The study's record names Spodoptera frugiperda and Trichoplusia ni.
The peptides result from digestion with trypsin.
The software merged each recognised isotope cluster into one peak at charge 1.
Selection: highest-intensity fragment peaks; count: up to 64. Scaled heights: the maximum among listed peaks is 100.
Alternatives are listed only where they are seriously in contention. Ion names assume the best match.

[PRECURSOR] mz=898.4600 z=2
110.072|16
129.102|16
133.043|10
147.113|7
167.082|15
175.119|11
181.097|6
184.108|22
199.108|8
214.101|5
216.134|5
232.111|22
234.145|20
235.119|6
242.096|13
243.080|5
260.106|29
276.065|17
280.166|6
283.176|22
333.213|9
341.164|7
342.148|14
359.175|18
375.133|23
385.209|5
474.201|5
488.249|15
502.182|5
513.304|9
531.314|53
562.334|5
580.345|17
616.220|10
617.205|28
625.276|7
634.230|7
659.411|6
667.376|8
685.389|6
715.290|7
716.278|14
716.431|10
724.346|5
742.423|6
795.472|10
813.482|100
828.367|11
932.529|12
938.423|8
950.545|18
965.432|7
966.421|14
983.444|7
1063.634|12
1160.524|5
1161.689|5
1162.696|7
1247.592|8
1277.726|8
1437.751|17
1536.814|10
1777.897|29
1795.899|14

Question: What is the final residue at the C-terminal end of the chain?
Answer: Lysine, written K.

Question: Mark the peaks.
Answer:
  147.113 y1+ +K
  234.145 y2+ +S
  333.213 y3+ +V
  531.314 y5+ +PT
  659.411 y6+ +K
  716.431 y7+ +G
  813.482 y8+ +P
  950.545 y9+ +H
  1063.634 y10+ +L
  1162.696 y11+ +V
  1277.726 y12+ +D
  1437.751 y13+ +C(+57.02)
  1536.814 y14+ +V
  260.106 b2+ +QM
  359.175 b3+ +V
  634.230 b5+ +C(+57.02)D
  983.444 b8+ +VLH
  129.102 y1-H2O+
  216.134 y2-H2O+
  513.304 y5-H2O+
  795.472 y8-H2O+
  932.529 y9-H2O+
  242.096 b2-H2O+
  243.080 b2-NH3+
  341.164 b3-H2O+
  342.148 b3-NH3+
  502.182 b4-NH3+
  616.220 b5-H2O+
  617.205 b5-NH3+
  715.290 b6-H2O+
  716.278 b6-NH3+
  828.367 b7-H2O+
  965.432 b8-H2O+
  966.421 b8-NH3+
  1247.592 b11-H2O+
  232.111 a2+
  181.097 int(PT-H2O)
  199.108 int(PT)
  235.119 int(HP)
  276.065 int(C(+57.02)D)
  283.176 int(PGK)
  375.133 int(VC(+57.02)D)
  385.209 int(PTVS)
  474.201 int(VC(+57.02)DV)
  580.345 int(PGKPTV)
  110.072 immonium H
  133.043 immonium C(cam)

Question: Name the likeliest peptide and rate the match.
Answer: QMVC(+57.02)DVLHPGKPTVSK
Assignment confidence: 0.99

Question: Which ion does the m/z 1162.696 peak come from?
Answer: m/z 1162.696 represents y11+, namely the last 11 residues (VLHPGKPTVSK), charge 1+.